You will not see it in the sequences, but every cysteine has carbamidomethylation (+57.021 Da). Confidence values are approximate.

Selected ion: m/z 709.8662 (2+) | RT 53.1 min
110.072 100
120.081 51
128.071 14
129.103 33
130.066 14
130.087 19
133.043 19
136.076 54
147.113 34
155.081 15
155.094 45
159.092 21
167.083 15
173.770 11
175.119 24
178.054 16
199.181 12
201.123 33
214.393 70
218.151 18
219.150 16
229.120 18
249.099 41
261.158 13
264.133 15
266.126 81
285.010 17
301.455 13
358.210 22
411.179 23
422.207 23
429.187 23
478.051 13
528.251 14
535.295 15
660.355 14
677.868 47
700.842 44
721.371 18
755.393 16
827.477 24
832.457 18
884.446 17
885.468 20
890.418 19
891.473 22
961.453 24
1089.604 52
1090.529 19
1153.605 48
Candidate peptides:
- HQYVGLWLGM[+15.9949]AK, probability 0.99
Mods: oxidation on M10
Molecular formula: C66H99N17O16S
Theoretical neutral mass: 1417.7176 Da
Precursor mass error: +0.1 ppm
Bonds covered: 8 of 11
Protein match: Arachidonate--CoA ligase (slc27a4, Q567D7)
Organism: Danio rerio
Measured neutral mass: 1417.718 Da
Order not fixed by the main ion series: H1-Q2, G5-L6, G9-M10
Peaks accounted for:
imm(H)	110.072
y1-H2O	129.103
y1-NH3	130.087
imm(Y)	136.076
y1	147.113
imm(W)	159.092
y2-NH3	201.123
y2	218.151
b2-NH3	249.099
b2	266.126
y4-CH4SO	358.210
b3-H2O	411.179
y4	422.207
b3	429.187
b4	528.251
y5	535.295
parent-CH4SO²⁺	677.868
y6	721.371
y8-CH4SO	827.477
b7	884.446
y8	891.473
y10-CH4SO	1089.604
y10	1153.605

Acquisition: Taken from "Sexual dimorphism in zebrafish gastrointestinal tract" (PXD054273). Species of origin: Danio rerio. The sample: material: gastrointestinal tract. The protease here was trypsin. The spectra come from Q Exactive HF, and fragmentation was by HCD.